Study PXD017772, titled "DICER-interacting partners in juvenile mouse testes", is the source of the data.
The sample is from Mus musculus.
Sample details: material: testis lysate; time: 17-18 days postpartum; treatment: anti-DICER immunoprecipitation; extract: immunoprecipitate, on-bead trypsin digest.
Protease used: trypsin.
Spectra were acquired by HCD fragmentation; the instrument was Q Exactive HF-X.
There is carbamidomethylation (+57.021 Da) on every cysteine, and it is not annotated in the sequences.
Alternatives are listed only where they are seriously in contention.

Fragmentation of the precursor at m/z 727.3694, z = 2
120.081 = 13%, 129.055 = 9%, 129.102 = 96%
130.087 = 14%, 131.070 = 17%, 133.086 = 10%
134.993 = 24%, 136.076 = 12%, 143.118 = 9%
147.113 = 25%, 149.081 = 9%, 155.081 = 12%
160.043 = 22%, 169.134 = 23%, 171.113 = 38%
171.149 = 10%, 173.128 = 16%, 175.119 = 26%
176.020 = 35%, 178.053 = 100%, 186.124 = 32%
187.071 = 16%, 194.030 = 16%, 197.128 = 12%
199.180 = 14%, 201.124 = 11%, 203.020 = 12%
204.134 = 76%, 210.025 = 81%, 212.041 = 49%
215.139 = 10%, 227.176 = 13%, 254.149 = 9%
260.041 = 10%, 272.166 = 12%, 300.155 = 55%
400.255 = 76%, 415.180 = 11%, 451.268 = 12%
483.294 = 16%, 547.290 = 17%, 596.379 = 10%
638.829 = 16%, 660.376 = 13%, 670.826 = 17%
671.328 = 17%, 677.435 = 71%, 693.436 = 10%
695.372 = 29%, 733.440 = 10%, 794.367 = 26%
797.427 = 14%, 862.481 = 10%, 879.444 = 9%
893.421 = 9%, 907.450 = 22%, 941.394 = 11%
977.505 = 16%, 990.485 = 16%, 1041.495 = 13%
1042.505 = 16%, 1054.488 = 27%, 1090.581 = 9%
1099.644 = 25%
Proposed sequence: IGELDEHLM[+15.9949]PVGK, probability 0.99
Elemental formula: C63H104N16O21S
Calculated mass: 1452.7283 Da
Matched intensity: 51%
Bonds covered: 10 of 12
Residues the ladder does not order: D5-E6, P10-V11
Fragment ions: 129.102 [y1-H2O], 130.087 [y1-NH3], 143.118 [a2], 147.113 [y1], 171.113 [b2], 186.124 [y2-H2O], 204.134 [y2], 254.149 [internal-PVG], 300.155 [b3], 400.255 [y4], 415.180 [internal-GELD], 483.294 [y5-CH4SO], 547.290 [y5], 596.379 [y6-CH4SO], 638.829 [y12-CH4SO^2+], 660.376 [y6], 670.826 [y12^2+], 671.328 [y12^2+ isotope], 695.372 [precursor-CH4SO^2+], 733.440 [y7-CH4SO], 794.367 [b7], 797.427 [y7], 862.481 [y8-CH4SO], 907.450 [b8], 977.505 [y9-CH4SO], 990.485 [b9-CH4SO], 1041.495 [y9], 1042.505 [y9 isotope], 1054.488 [b9], 1090.581 [y10-CH4SO]